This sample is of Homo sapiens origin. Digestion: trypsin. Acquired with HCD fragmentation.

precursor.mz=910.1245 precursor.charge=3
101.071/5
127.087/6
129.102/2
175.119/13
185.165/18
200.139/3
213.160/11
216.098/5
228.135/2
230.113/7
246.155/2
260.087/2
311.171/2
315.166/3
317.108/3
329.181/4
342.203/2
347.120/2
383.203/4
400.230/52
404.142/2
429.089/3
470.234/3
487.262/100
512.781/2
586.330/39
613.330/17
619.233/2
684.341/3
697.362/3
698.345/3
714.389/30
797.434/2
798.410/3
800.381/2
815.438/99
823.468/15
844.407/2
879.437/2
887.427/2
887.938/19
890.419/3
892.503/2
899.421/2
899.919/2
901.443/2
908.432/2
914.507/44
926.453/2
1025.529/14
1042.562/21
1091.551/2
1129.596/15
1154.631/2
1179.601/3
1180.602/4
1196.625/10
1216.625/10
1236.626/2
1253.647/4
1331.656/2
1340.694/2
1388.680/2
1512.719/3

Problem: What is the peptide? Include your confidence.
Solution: VLEDRPLSDK(+43.01)GSGDSSQVTQVSPQR
Assignment confidence: very strong, 99%

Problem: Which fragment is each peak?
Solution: 101.071 [imm Q] | 175.119 [y1] | 185.165 [a2] | 200.139 [QV-CO internal] | 213.160 [b2] | 216.098 [SQ internal] | 228.135 [QV internal] | 230.113 [TQ internal] | 260.087 [SGD internal] | 311.171 [QVT-H2O internal] | 315.166 [SQV internal] | 317.108 [GSGD internal] | 329.181 [QVT internal] | 342.203 [b3] | 347.120 [SGDS internal] | 383.203 [y3-NH3] | 400.230 [y3] | 470.234 [y4-NH3] | 487.262 [y4] | 512.781 [y9-H2O++] | 586.330 [y5] | 613.330 [b5] | 697.362 [y6-NH3] | 714.389 [y6] | 798.410 [y7-NH3] | 800.381 [b15++] | 815.438 [y7] | 823.468 [b7] | 899.421 [b17-NH3++] | 899.919 [b17-NH3++ 13C] | 914.507 [y8] | 1025.529 [b9] | 1042.562 [y9] | 1129.596 [y10] | 1179.601 [b10-NH3] | 1180.602 [b10-NH3 13C] | 1196.625 [b10] | 1216.625 [y11] | 1236.626 [b11-NH3] | 1253.647 [b11] | 1331.656 [y12] | 1388.680 [y13] | 1512.719 [b14]

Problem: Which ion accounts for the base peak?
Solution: m/z 487.262 is y4: the last 4 residues (SPQR), charge 1+.

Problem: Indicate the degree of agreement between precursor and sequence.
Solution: m/z calculated: 910.1214. Resulting error: +3.4 ppm.